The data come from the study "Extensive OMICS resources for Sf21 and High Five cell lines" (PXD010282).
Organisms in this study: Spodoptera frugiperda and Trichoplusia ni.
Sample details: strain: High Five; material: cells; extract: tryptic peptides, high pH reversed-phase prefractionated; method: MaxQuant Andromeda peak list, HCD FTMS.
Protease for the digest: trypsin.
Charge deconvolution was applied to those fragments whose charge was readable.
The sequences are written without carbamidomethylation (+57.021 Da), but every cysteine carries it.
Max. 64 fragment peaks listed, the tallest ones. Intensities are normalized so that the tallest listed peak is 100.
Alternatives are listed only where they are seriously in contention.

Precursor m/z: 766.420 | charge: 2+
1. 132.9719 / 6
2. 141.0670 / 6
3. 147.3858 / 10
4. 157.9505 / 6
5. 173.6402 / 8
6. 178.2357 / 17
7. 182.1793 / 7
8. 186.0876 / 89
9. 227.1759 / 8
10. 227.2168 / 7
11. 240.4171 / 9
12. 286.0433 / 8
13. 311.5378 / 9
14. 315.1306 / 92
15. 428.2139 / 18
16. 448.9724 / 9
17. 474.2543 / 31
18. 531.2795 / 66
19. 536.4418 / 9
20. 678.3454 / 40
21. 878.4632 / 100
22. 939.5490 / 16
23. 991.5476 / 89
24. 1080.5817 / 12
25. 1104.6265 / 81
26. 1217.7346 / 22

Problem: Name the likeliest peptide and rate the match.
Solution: NAEILLSLFGPTEK
Confidence: very high, 99%

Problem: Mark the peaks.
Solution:
m/z 186.0876: b2
m/z 227.1759: IL internal
m/z 315.1306: b3
m/z 428.2139: b4
m/z 474.2543: y4
m/z 531.2795: y5
m/z 678.3454: y6
m/z 878.4632: y8
m/z 991.5476: y9
m/z 1104.6265: y10

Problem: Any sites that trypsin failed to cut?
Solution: No, none.

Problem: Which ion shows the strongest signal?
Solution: m/z 878.4632 is labelled y8, which refers to the last 8 residues (SLFGPTEK), charge 1+.

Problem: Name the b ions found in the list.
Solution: b2, b3 and b4.